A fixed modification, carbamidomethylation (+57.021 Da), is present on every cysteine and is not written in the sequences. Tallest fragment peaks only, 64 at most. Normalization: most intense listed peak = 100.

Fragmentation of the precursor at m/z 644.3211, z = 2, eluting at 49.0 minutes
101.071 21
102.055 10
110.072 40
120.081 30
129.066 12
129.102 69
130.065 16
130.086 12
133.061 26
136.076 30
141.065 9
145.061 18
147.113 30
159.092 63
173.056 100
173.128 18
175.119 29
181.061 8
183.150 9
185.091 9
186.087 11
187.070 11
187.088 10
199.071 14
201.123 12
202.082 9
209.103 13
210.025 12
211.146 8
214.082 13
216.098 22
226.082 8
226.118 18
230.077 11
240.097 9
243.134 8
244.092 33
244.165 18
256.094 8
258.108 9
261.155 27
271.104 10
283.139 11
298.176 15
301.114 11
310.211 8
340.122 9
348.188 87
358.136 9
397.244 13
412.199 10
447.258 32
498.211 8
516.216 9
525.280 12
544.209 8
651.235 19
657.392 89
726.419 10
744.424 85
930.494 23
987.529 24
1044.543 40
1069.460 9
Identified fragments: {"y1 +K": 147.113, "y2 +N": 261.155, "y3 +S": 348.188, "y4 +V": 447.258, "y6 +PL": 657.392, "y7 +S": 744.424, "y8 +W": 930.494, "y9 +G": 987.529, "y10 +G": 1044.543, "b2 +DG": 173.056, "b3 +A": 244.092, "b4 +G": 301.114, "b5 +G": 358.136, "b6 +W": 544.209, "y1-H2O": 129.102, "y1-NH3": 130.086, "y7-H2O": 726.419, "b3-H2O": 226.082, "b5-H2O": 340.122, "a2": 145.061, "a3": 216.098, "a6": 516.216, "internal-GA-CO": 101.071, "internal-GA": 129.066, "internal-PL-CO": 183.150, "internal-SP": 185.091, "internal-GAG": 186.087, "internal-SN": 202.082, "internal-PL": 211.146, "internal-SPL": 298.176, "internal-PLV": 310.211, "internal-SPLV": 397.244, "immonium W": 159.092}
Sequence: DGAGGWSPLVSNK (confidence 0.99)
Calculated monoisotopic mass: 1286.6255 Da | Explained intensity: 67% | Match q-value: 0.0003

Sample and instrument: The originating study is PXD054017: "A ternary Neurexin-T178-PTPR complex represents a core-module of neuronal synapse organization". Species listed for the study: Mus musculus and Rattus norvegicus. Digestion protease: trypsin.